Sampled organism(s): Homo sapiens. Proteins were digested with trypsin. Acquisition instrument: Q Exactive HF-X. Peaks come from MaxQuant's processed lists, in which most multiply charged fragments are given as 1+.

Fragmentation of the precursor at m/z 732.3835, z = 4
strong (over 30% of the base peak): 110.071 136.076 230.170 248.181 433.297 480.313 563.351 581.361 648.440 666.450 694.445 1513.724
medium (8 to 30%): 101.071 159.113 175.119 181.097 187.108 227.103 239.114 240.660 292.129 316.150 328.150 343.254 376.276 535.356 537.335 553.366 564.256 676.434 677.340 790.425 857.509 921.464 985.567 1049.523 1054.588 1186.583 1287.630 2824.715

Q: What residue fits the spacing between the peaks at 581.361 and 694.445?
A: It works out to 113.084, which fits leucine or isoleucine (L/I) (residue mass 113.084).

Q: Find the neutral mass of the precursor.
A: Neutral mass: 2925.505 Da; formula: (m/z − 1.00728) × 4.

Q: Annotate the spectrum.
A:
- immonium Q, 101.071
- immonium H, 110.071
- immonium Y, 136.076
- int. SV-CO, 159.113
- y1, 175.119
- int. SV, 187.108
- int. PE, 227.103
- whole tag, 230.170
- int. HT, 239.114
- b2 2+, 240.660
- int. YQ, 292.129
- int. SVE, 316.150
- int. PET, 328.150
- b1, 343.254
- b2, 480.313
- a3, 553.366
- b3-H2O, 563.351
- y4, 564.256
- b3, 581.361
- a4, 666.450
- b4-H2O, 676.434
- y5, 677.340
- b4, 694.445
- y6, 790.425
- b5, 857.509
- y7, 921.464
- b6, 985.567
- y8, 1049.523
- b7-H2O, 1054.588
- y9, 1186.583
- y10, 1287.630
- y12, 1513.724

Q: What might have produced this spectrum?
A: [TMT6plex]-LHTIYQSVELPETHQMLLQTC[Carbamidomethyl]R - firm, 99%

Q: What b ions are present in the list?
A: b1, b2, b3, b4, b5 and b6.